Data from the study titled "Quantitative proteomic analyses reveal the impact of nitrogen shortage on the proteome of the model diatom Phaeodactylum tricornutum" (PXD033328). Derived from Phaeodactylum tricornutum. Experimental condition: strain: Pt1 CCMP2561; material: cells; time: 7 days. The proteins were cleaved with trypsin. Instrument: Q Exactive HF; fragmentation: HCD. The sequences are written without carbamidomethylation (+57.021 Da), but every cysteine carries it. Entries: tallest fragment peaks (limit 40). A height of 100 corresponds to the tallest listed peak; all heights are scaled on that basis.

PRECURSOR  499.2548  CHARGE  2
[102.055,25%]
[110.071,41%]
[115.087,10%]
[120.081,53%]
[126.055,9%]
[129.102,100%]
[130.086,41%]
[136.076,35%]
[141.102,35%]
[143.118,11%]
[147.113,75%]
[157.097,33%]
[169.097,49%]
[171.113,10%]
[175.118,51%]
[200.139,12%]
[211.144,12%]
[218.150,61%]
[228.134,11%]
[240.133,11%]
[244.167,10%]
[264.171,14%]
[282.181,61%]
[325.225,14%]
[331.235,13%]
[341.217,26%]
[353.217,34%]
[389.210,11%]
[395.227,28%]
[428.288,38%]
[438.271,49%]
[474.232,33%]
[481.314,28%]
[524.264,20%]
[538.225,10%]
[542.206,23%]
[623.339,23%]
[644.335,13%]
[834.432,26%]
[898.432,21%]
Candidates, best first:
1. VGAM[Oxidation]VETFK | confident, 99%
Modifications: oxidation on M4
Precursor mass error: +0.0 ppm
Bonds covered: 7 of 8
From protein: Uncharacterized protein (PTTT1_LOCUS34342, A0A8J9TRV5)
Taxon: Phaeodactylum tricornutum
Observed mass: 996.495 Da
Residues whose order the peaks leave open: T7-F8
Explained peaks:
[102.055,25%] <Imm-E>
[110.071,41%] <none>
[115.087,10%] <none>
[120.081,53%] <Imm-F>
[126.055,9%] <none>
[129.102,100%] <a2>
[130.086,41%] <y1-NH3>
[136.076,35%] <none>
[141.102,35%] <none>
[143.118,11%] <none>
[147.113,75%] <y1>
[157.097,33%] <b2>
[169.097,49%] <none>
[171.113,10%] <none>
[175.118,51%] <none>
[200.139,12%] <a3>
[211.144,12%] <none>
[218.150,61%] <none>
[228.134,11%] <b3>
[240.133,11%] <none>
[244.167,10%] <none>
[264.171,14%] <none>
[282.181,61%] <none>
[325.225,14%] <none>
[331.235,13%] <none>
[341.217,26%] <none>
[353.217,34%] <none>
[389.210,11%] <none>
[395.227,28%] <y3>
[428.288,38%] <none>
[438.271,49%] <none>
[474.232,33%] <b5>
[481.314,28%] <none>
[524.264,20%] <y4>
[538.225,10%] <none>
[542.206,23%] <none>
[623.339,23%] <y5>
[644.335,13%] <none>
[834.432,26%] <y8-CH4SO>
[898.432,21%] <y8>